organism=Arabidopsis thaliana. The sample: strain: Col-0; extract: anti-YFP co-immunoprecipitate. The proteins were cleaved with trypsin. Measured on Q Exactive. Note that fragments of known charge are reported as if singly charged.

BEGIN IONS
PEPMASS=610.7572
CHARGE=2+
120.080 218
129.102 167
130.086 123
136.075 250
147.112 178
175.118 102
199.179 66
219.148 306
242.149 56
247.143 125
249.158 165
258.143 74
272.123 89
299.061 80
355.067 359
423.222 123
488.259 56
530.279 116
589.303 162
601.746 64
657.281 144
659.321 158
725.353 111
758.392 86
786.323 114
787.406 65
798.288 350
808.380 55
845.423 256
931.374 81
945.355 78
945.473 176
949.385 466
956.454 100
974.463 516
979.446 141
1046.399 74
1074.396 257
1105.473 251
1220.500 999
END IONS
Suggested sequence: DGVYEPDFEK with a sodium ion in place of a proton (+21.982 Da) (unlocalised) 90%
Neutral mass: 1219.500 Da
Marked peaks: parent+ (1220.500); y7+ (949.385); b7+ (798.288); b9+ (1074.396); y9+ (1105.473); immonium Y (136.075); immonium F (120.080); y1+ (147.112); y1-H2O+ (129.102); y1-NH3+ (130.086); y3+ (423.222); y6+ (786.323); b3+ (272.123); y7-H2O+ (931.374); b8+ (945.355); a9+ (1046.399); y2-H2O+ (258.143); parent-H2O++ (601.746)